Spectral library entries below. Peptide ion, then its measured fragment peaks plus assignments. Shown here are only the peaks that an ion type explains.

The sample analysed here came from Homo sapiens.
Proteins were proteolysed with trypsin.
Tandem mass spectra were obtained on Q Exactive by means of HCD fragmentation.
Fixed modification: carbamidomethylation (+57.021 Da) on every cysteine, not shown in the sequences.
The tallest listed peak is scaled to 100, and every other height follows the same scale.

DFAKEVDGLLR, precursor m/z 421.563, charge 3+
m/z = 88.040 | intensity = 17 | ann = a1; m/z = 102.055 | intensity = 4 | ann = Imm-E; m/z = 120.081 | intensity = 67 | ann = Imm-F; m/z = 143.118 | intensity = 14 | ann = int. GL-28; m/z = 158.092 | intensity = 3 | ann = y1-17; m/z = 171.112 | intensity = 6 | ann = int. GL
m/z = 175.119 | intensity = 40 | ann = y1; m/z = 200.139 | intensity = 19 | ann = int. AK; m/z = 201.145 | intensity = 4 | ann = y3^2+; m/z = 235.107 | intensity = 100 | ann = a2; m/z = 258.145 | intensity = 5 | ann = int. KE; m/z = 263.104 | intensity = 5 | ann = b2
m/z = 271.175 | intensity = 6 | ann = y2-17; m/z = 288.203 | intensity = 37 | ann = y2; m/z = 329.181 | intensity = 4 | ann = int. AKE; m/z = 401.287 | intensity = 5 | ann = y3; m/z = 456.762 | intensity = 3 | ann = y8-17^2+; m/z = 458.307 | intensity = 41 | ann = y4
m/z = 465.278 | intensity = 4 | ann = y8^2+; m/z = 500.791 | intensity = 6 | ann = y9^2+; m/z = 573.339 | intensity = 29 | ann = y5; m/z = 672.399 | intensity = 16 | ann = y6; m/z = 783.433 | intensity = 6 | ann = y7-18; m/z = 801.447 | intensity = 33 | ann = y7
Probability: 99%

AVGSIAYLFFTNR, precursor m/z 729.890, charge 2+
m/z = 120.081 | intensity = 100 | ann = Imm-F; m/z = 136.075 | intensity = 24 | ann = Imm-Y; m/z = 143.118 | intensity = 86 | ann = a2; m/z = 145.060 | intensity = 5 | ann = int. GS; m/z = 171.112 | intensity = 56 | ann = b2; m/z = 173.128 | intensity = 14 | ann = int. SI-28
m/z = 175.118 | intensity = 25 | ann = y1; m/z = 185.128 | intensity = 8 | ann = int. IA; m/z = 201.123 | intensity = 12 | ann = int. SI; m/z = 216.097 | intensity = 5 | ann = int. TN; m/z = 226.119 | intensity = 10 | ann = int. VGS-18; m/z = 228.134 | intensity = 18 | ann = b3
m/z = 235.107 | intensity = 8 | ann = int. AY; m/z = 240.134 | intensity = 18 | ann = int. GSI-18; m/z = 244.129 | intensity = 5 | ann = int. VGS; m/z = 258.144 | intensity = 14 | ann = int. GSI; m/z = 261.159 | intensity = 7 | ann = int. LF; m/z = 267.148 | intensity = 22 | ann = int. FF-28
m/z = 272.134 | intensity = 9 | ann = y2-17; m/z = 287.171 | intensity = 6 | ann = a4; m/z = 295.143 | intensity = 7 | ann = int. FF; m/z = 297.155 | intensity = 32 | ann = b4-18; m/z = 315.166 | intensity = 15 | ann = b4; m/z = 329.182 | intensity = 13 | ann = int. GSIA
m/z = 348.191 | intensity = 10 | ann = int. IAY; m/z = 373.181 | intensity = 6 | ann = y3-17; m/z = 390.209 | intensity = 11 | ann = y3; m/z = 410.240 | intensity = 7 | ann = b5-18; m/z = 520.247 | intensity = 6 | ann = y4-17; m/z = 537.276 | intensity = 23 | ann = y4
m/z = 684.345 | intensity = 43 | ann = y5; m/z = 797.427 | intensity = 39 | ann = y6; m/z = 960.491 | intensity = 59 | ann = y7; m/z = 1031.528 | intensity = 82 | ann = y8; m/z = 1144.615 | intensity = 18 | ann = y9; m/z = 1231.650 | intensity = 6 | ann = y10
m/z = 1288.666 | intensity = 44 | ann = y11
Probability: 99%

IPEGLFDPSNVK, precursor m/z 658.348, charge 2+
m/z = 102.055 | intensity = 26 | ann = Imm-E; m/z = 120.081 | intensity = 100 | ann = Imm-F; m/z = 129.102 | intensity = 75 | ann = y1-18; m/z = 130.086 | intensity = 21 | ann = y1-17; m/z = 147.112 | intensity = 43 | ann = y1; m/z = 183.149 | intensity = 15 | ann = a2
m/z = 211.144 | intensity = 15 | ann = b2; m/z = 284.124 | intensity = 21 | ann = int. PEG; m/z = 299.134 | intensity = 13 | ann = int. PSN; m/z = 330.166 | intensity = 10 | ann = y6^2+; m/z = 369.213 | intensity = 23 | ann = a4; m/z = 397.208 | intensity = 18 | ann = b4
m/z = 398.204 | intensity = 12 | ann = int. PSNV; m/z = 526.295 | intensity = 6 | ann = y5-18; m/z = 544.309 | intensity = 84 | ann = y5; m/z = 601.804 | intensity = 24 | ann = y11^2+; m/z = 806.400 | intensity = 16 | ann = y7; m/z = 976.506 | intensity = 28 | ann = y9
m/z = 1105.543 | intensity = 15 | ann = y10
Probability: 99%

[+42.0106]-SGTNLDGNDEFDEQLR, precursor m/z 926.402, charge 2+
m/z = 169.060 | intensity = 27 | ann = b2-18; m/z = 175.119 | intensity = 82 | ann = y1; m/z = 198.087 | intensity = 9 | ann = int. TN-18; m/z = 200.139 | intensity = 14 | ann = int. NL-28; m/z = 216.097 | intensity = 24 | ann = int. TN; m/z = 228.134 | intensity = 27 | ann = int. NL
m/z = 242.148 | intensity = 9 | ann = int. QL; m/z = 255.108 | intensity = 14 | ann = int. GTN-18; m/z = 270.108 | intensity = 54 | ann = b3-18; m/z = 273.119 | intensity = 12 | ann = int. GTN; m/z = 288.118 | intensity = 10 | ann = b3; m/z = 288.202 | intensity = 25 | ann = y2
m/z = 384.151 | intensity = 63 | ann = b4-18; m/z = 402.163 | intensity = 10 | ann = b4; m/z = 416.260 | intensity = 28 | ann = y3; m/z = 515.245 | intensity = 30 | ann = b5; m/z = 545.304 | intensity = 48 | ann = y4; m/z = 660.335 | intensity = 47 | ann = y5
m/z = 807.399 | intensity = 41 | ann = y6; m/z = 918.433 | intensity = 27 | ann = y7-18; m/z = 936.433 | intensity = 46 | ann = y7; m/z = 1051.463 | intensity = 30 | ann = y8; m/z = 1165.510 | intensity = 9 | ann = y9; m/z = 1205.519 | intensity = 8 | ann = y10-17
m/z = 1222.529 | intensity = 100 | ann = y10; m/z = 1337.550 | intensity = 88 | ann = y11; m/z = 1450.653 | intensity = 14 | ann = y12
Probability: 99%

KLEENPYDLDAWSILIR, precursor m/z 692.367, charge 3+
m/z = 158.092 | intensity = 5 | ann = y1-17; m/z = 159.091 | intensity = 71 | ann = Imm-W; m/z = 173.128 | intensity = 7 | ann = int. SI-28; m/z = 175.119 | intensity = 44 | ann = y1; m/z = 199.180 | intensity = 10 | ann = int. IL-28; m/z = 201.123 | intensity = 29 | ann = int. SI
m/z = 215.139 | intensity = 7 | ann = int. LE-28; m/z = 227.176 | intensity = 8 | ann = int. IL; m/z = 229.118 | intensity = 22 | ann = int. DL; m/z = 233.128 | intensity = 10 | ann = int. PY-28; m/z = 243.134 | intensity = 7 | ann = int. LE; m/z = 244.092 | intensity = 7 | ann = int. EN
m/z = 258.123 | intensity = 4 | ann = int. AW; m/z = 261.123 | intensity = 5 | ann = int. PY; m/z = 271.176 | intensity = 10 | ann = y2-17; m/z = 288.202 | intensity = 29 | ann = y2; m/z = 314.207 | intensity = 6 | ann = int. SIL; m/z = 344.146 | intensity = 6 | ann = int. DLD
m/z = 371.229 | intensity = 5 | ann = b3; m/z = 376.149 | intensity = 28 | ann = int. PYD; m/z = 384.259 | intensity = 8 | ann = y3-17; m/z = 385.731 | intensity = 6 | ann = y6-17^2+; m/z = 401.287 | intensity = 29 | ann = y3; m/z = 482.261 | intensity = 4 | ann = b4-18
m/z = 489.233 | intensity = 6 | ann = int. PYDL; m/z = 490.193 | intensity = 5 | ann = int. NPYD; m/z = 500.272 | intensity = 8 | ann = b4; m/z = 514.370 | intensity = 30 | ann = y4; m/z = 597.286 | intensity = 31 | ann = b5-17; m/z = 601.402 | intensity = 100 | ann = y5
m/z = 604.258 | intensity = 9 | ann = int. PYDLD; m/z = 614.312 | intensity = 32 | ann = b5; m/z = 711.364 | intensity = 5 | ann = b6; m/z = 787.480 | intensity = 53 | ann = y6; m/z = 858.517 | intensity = 28 | ann = y7; m/z = 874.431 | intensity = 6 | ann = b7
m/z = 973.549 | intensity = 27 | ann = y8; m/z = 989.453 | intensity = 32 | ann = b8; m/z = 1086.621 | intensity = 7 | ann = y9; m/z = 1102.543 | intensity = 5 | ann = b9; m/z = 1201.653 | intensity = 12 | ann = y10; m/z = 1217.567 | intensity = 8 | ann = b10
m/z = 1288.607 | intensity = 9 | ann = b11
Probability: 99%

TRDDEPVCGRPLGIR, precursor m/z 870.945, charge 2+
m/z = 158.092 | intensity = 6 | ann = y1-17; m/z = 175.119 | intensity = 42 | ann = y1; m/z = 241.129 | intensity = 10 | ann = b2-17; m/z = 258.154 | intensity = 5 | ann = b2; m/z = 288.202 | intensity = 63 | ann = y2; m/z = 373.182 | intensity = 32 | ann = b3
m/z = 488.209 | intensity = 55 | ann = b4; m/z = 555.360 | intensity = 10 | ann = y5; m/z = 617.252 | intensity = 16 | ann = b5; m/z = 627.341 | intensity = 9 | ann = y11^2+; m/z = 684.849 | intensity = 6 | ann = y12^2+; m/z = 742.367 | intensity = 7 | ann = y13^2+
m/z = 783.887 | intensity = 10 | ann = b14^2+; m/z = 861.936 | intensity = 51 | ann = precursor-18^2+; m/z = 862.432 | intensity = 100 | ann = precursor-17^2+; m/z = 1107.609 | intensity = 9 | ann = y10-17; m/z = 1124.639 | intensity = 10 | ann = y10; m/z = 1235.664 | intensity = 6 | ann = y11-18
m/z = 1236.668 | intensity = 8 | ann = y11-18 M+1; m/z = 1253.675 | intensity = 16 | ann = y11; m/z = 1351.667 | intensity = 6 | ann = y12-17; m/z = 1368.714 | intensity = 12 | ann = y12
Probability: 99%